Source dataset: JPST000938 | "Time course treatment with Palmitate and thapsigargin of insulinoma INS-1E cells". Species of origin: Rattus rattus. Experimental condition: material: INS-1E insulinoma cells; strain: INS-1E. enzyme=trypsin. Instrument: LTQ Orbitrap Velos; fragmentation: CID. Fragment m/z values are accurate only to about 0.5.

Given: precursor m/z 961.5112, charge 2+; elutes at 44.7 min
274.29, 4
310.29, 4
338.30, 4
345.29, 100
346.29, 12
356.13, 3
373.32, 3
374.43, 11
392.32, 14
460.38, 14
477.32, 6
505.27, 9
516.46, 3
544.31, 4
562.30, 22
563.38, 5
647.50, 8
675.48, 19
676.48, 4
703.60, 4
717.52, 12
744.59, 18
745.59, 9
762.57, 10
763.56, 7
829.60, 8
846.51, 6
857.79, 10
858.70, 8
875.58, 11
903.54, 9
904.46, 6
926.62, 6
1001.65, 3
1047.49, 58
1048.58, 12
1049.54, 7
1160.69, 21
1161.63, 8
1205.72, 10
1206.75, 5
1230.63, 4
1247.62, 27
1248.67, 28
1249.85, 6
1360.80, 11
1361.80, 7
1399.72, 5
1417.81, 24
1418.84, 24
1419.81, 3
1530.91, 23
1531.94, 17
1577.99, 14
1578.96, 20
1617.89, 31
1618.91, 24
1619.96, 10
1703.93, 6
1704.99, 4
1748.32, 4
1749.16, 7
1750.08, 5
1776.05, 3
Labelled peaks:
| m/z | ion |
|---|---|
| 274.29 | y2 +VR |
| 345.29 | y3 +A |
| 460.38 | y4 +D |
| 717.52 | y6 +QE |
| 846.51 | y7 +E |
| 903.54 | y8 +G |
| 1047.49 | y10 +SG |
| 1160.69 | y11 +L |
| 1247.62 | y12 +S |
| 1360.80 | y13 +L |
| 1417.81 | y14 +G |
| 1530.91 | y15 +L |
| 392.32 | b1 +(+304.21)-S |
| 505.27 | b2 +L |
| 562.30 | b3 +G |
| 675.48 | b4 +L |
| 762.57 | b5 +S |
| 875.58 | b6 +L |
| 1205.72 | b10 |
| 1577.99 | b13 +QED |
| 829.60 | y7-NH3 |
| 1230.63 | y12-NH3 |
| 1399.72 | y14-H2O |
| 544.31 | b3-H2O |
| 744.59 | b5-H2O |
| 857.79 | b6-H2O |
| 1001.65 | b8-H2O |
| 477.32 | a2 |
| 647.50 | a4 |
| 563.38 | b3 isotope |
| 676.48 | b4 isotope |
| 745.59 | b5-H2O isotope |
| 904.46 | y8 isotope |
| 1048.58 | y10 isotope |
| 1161.63 | y11 isotope |
| 1206.75 | b10 isotope |
| 1361.80 | y13 isotope |
| 1418.84 | y14 isotope |
| 1531.94 | y15 isotope |
Peptide call: (+304.21)-SLGLSLSGGEQEDAVR (99%)
Mods: an iTRAQ 8-plex tag on the N-terminus
Share of listed intensity explained: 72%
Cleavages seen: 12 of 15
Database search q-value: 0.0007
Observed mass: 1921.008 Da